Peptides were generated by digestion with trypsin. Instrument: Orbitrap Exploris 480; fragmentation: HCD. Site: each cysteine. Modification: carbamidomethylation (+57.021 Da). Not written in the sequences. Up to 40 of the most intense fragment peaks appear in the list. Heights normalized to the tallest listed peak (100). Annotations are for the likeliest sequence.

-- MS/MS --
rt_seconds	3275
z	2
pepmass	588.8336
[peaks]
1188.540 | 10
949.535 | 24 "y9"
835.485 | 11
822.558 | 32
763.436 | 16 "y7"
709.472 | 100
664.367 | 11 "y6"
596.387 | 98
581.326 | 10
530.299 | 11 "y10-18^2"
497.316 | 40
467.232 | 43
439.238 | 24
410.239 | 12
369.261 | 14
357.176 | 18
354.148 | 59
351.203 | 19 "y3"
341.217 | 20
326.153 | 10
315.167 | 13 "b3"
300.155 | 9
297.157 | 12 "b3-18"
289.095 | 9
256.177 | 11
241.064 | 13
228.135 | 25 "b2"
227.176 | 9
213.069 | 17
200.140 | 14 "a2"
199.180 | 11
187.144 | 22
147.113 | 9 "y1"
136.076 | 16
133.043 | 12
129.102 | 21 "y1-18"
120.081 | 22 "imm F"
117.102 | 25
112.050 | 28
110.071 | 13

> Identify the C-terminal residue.
K, that is, lysine.

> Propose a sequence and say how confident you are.
VQSVVAEIFGK
P(correct): 0.99

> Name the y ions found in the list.
y1, y3, y6, y7 and y9.